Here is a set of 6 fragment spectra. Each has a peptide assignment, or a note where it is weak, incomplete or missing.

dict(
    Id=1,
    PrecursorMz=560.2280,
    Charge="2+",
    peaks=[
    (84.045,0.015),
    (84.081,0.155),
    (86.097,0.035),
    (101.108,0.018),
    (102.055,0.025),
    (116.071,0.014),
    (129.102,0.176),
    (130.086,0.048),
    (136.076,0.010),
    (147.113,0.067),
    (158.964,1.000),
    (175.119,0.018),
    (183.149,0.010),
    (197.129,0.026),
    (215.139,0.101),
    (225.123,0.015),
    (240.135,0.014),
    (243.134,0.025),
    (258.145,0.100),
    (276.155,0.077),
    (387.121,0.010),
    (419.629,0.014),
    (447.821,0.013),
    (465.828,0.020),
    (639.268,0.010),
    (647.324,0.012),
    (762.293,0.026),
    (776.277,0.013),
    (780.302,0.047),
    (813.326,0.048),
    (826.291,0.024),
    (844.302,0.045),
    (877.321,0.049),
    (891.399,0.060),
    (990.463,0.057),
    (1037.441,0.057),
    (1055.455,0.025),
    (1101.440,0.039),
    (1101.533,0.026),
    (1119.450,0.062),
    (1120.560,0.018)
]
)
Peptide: ELTDTM(ox)DEK plus a sodium ion in place of a proton (+21.982 Da), site not determined (prob. 90%)
Peaks accounted for:
- 147.113: y1
- 276.155: y2
- 639.268: y5
- 776.277: y6
- 877.321: y7
- 243.134: b2
- 844.302: b7
- 129.102: y1-H2O
- 130.086: y1-NH3
- 258.145: y2-H2O
- 813.326: y7-CH4SO
- 225.123: b2-H2O
- 780.302: b7-CH4SO
- 826.291: b7-H2O
- 102.055: a1
- 215.139: a2
- 1119.450: precursor
- 84.045: E-H2O immonium
- 84.081: K-NH3 immonium
- 86.097: L/I immonium
- 101.108: K immonium

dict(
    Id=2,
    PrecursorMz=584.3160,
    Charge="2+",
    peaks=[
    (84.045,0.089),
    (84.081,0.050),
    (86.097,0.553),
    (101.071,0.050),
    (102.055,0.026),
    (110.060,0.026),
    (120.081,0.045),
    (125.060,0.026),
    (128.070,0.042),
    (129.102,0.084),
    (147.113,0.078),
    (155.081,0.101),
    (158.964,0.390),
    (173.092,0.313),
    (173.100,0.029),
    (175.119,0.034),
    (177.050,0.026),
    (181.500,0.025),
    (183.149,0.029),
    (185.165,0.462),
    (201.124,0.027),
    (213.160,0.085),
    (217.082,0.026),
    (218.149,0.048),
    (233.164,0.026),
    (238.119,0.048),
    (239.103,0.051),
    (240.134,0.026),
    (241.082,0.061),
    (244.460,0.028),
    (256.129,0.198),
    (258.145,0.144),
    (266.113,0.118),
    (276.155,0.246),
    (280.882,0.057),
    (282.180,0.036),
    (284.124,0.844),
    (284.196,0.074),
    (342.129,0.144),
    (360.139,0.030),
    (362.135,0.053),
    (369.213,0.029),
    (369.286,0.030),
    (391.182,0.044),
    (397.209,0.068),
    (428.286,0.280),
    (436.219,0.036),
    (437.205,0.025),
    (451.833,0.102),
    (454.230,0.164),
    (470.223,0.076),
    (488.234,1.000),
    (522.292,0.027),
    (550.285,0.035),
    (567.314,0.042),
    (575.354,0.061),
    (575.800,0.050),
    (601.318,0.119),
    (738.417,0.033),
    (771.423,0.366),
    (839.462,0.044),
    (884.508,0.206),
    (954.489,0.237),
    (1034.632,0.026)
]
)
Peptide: (+26)-EQIGLIPDEK (prob. 90%)
Monoisotopic mass: 1166.6183 Da
Order taken from the database: E1-Q2
Peaks accounted for:
- 147.113: y1
- 276.155: y2
- 391.182: y3
- 488.234: y4
- 601.318: y5
- 771.423: y7
- 884.508: y8
- 284.124: b2
- 397.209: b3
- 454.230: b4
- 567.314: b5
- 129.102: y1-H2O
- 258.145: y2-H2O
- 470.223: y4-H2O
- 266.113: b2-H2O
- 436.219: b4-H2O
- 437.205: b4-NH3
- 550.285: b5-NH3
- 128.070: a1
- 256.129: a2
- 369.213: a3
- 575.800: precursor-NH3^2
- 284.196: internal IGL
- 342.129: internal PDE
- 84.045: E-H2O immonium
- 84.081: K-NH3 immonium
- 86.097: L/I immonium
- 101.071: Q immonium
- 102.055: E immonium

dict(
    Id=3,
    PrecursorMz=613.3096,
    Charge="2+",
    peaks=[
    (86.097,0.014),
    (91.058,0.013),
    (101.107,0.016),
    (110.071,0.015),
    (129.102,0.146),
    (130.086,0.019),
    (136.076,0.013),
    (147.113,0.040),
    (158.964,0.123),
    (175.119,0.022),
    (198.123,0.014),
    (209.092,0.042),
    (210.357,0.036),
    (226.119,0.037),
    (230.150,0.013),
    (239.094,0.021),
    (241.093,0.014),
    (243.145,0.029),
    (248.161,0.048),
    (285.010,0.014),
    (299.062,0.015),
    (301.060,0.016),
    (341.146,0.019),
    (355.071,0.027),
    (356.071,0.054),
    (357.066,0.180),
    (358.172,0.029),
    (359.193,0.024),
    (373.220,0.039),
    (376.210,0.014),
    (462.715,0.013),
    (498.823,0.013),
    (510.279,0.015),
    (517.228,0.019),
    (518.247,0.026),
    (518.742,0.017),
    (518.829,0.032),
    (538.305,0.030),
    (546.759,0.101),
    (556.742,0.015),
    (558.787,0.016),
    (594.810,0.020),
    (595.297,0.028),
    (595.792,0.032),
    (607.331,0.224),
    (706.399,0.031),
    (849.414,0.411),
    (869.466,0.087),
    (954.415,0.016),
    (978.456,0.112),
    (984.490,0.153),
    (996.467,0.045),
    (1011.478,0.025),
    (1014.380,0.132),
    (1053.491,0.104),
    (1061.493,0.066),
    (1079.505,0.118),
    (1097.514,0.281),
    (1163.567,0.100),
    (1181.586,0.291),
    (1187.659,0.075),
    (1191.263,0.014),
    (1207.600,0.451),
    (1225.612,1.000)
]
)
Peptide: KVIAANVDETK + a calcium ion in place of two protons (+37.947 Da) (site open) (prob. 40%); alternatively anything else (prob. 60%)
Peaks accounted for:
- 147.113: y1
- 248.161: y2
- 1097.514: y10
- 849.414: b8
- 978.456: b9
- 1079.505: b10
- 129.102: y1-H2O
- 130.086: y1-NH3
- 230.150: y2-H2O
- 359.193: y3-H2O
- 1061.493: b10-H2O
- 101.107: a1
- 1225.612: precursor
- 86.097: L/I immonium

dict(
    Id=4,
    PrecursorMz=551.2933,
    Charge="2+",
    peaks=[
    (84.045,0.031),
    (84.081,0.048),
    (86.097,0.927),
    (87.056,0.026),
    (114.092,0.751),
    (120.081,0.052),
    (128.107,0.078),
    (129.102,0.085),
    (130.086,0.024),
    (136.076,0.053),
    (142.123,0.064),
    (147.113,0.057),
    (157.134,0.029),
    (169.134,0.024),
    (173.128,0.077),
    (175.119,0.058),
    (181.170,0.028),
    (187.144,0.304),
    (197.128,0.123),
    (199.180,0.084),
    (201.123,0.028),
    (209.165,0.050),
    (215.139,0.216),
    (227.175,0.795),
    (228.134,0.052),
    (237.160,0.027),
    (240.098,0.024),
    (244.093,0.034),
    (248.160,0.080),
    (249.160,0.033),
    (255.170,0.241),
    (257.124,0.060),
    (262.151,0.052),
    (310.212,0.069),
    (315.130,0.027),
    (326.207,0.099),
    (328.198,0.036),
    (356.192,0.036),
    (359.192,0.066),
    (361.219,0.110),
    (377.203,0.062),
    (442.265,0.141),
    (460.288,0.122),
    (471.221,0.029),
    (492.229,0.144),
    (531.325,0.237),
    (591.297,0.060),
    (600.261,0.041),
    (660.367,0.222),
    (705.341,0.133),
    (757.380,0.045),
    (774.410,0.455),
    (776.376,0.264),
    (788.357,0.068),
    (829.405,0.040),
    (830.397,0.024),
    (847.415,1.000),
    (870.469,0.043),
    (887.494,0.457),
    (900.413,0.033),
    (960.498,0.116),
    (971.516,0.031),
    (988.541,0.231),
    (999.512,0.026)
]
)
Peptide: (ac)-VIAANVDETK (prob. 75%); alternatively anything else (prob. 25%)
Peaks accounted for:
- 147.113: y1
- 248.160: y2
- 377.203: y3
- 492.229: y4
- 591.297: y5
- 705.341: y6
- 776.376: y7
- 847.415: y8
- 960.498: y9
- 255.170: b2
- 326.207: b3
- 129.102: y1-H2O
- 130.086: y1-NH3
- 359.192: y3-H2O
- 829.405: y8-H2O
- 237.160: b2-H2O
- 114.092: a1
- 227.175: a2
- 257.124: internal AAN
- 356.192: internal AANV
- 84.045: E-H2O immonium
- 84.081: K-NH3 immonium
- 86.097: L/I immonium
- 87.056: N immonium

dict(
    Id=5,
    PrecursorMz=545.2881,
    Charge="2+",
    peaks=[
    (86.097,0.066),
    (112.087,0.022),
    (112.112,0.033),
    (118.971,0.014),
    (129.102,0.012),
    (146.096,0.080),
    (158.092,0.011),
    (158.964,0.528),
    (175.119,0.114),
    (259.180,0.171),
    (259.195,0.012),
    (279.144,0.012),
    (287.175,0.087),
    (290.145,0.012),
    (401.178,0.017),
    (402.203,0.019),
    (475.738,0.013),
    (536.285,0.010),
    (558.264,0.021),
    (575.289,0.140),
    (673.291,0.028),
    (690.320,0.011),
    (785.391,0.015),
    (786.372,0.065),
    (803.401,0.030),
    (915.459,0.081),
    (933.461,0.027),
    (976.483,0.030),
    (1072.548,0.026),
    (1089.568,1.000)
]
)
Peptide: (+26)-IFLDERDR (prob. 85%); alternatively anything else (prob. 15%)
Monoisotopic mass: 1088.5615 Da
Order taken from the database: E5-R6
Peaks accounted for:
- 175.119: y1
- 290.145: y2
- 575.289: y4
- 690.320: y5
- 803.401: y6
- 402.203: y6^2
- 475.738: y7^2
- 287.175: b2
- 915.459: b7
- 158.092: y1-NH3
- 558.264: y4-NH3
- 279.144: y4-H2O^2
- 673.291: y5-NH3
- 785.391: y6-H2O
- 786.372: y6-NH3
- 112.112: a1
- 259.180: a2
- 536.285: precursor-H2O^2
- 1089.568: precursor
- 401.178: internal DER
- 86.097: L/I immonium
- 112.087: R-NH3 immonium

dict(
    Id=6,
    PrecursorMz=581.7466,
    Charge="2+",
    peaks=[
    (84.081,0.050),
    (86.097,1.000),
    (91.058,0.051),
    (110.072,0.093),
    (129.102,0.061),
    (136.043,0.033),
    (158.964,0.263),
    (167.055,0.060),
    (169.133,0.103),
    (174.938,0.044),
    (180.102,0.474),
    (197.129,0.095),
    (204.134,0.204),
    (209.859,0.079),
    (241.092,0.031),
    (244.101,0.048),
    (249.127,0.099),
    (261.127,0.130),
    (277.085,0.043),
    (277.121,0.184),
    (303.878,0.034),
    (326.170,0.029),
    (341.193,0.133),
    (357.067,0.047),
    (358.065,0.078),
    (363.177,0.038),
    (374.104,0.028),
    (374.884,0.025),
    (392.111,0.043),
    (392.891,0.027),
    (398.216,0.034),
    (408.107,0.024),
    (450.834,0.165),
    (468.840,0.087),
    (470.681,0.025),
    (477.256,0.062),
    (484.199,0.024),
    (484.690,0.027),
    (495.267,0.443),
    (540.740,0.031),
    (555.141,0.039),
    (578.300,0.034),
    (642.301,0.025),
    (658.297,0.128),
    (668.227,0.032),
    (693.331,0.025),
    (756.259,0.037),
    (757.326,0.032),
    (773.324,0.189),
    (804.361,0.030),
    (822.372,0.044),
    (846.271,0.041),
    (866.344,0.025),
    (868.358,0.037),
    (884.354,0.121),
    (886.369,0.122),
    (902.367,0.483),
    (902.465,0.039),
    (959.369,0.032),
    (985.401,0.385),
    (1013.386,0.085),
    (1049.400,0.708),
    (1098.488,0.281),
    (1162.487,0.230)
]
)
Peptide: IM(ox)EDM(diox)PGHGK (prob. 90%)
Formula: C46H75N13O18S2
Monoisotopic mass: 1161.4794 Da
Order taken from the database: G9-K10
Peaks accounted for:
- 204.134: y2
- 341.193: y3
- 398.216: y4
- 495.267: y5
- 658.297: y6
- 773.324: y7
- 902.367: y8
- 1049.400: y9
- 261.127: b2
- 668.227: b5
- 129.102: y1-H2O
- 884.354: y8-H2O
- 985.401: y9-CH4SO
- 197.129: b2-CH4SO
- 326.170: b3-CH4SO
- 1162.487: precursor
- 277.085: internal M(ox)E
- 374.104: internal M(ox)ED-H2O
- 392.111: internal M(ox)ED
- 408.107: internal EDM(diox)
- 555.141: internal M(ox)EDM(diox)
- 84.081: K-NH3 immonium
- 86.097: L/I immonium
- 110.072: H immonium

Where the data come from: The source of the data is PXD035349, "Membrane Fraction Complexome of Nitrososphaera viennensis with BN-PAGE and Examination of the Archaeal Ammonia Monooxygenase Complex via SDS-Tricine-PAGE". The specimen is from Nitrososphaera viennensis EN76. Proteins were digested with trypsin. Acquired on Q Exactive HF. Fragment m/z values are singly charged equivalents where a charge could be assigned, and as recorded otherwise.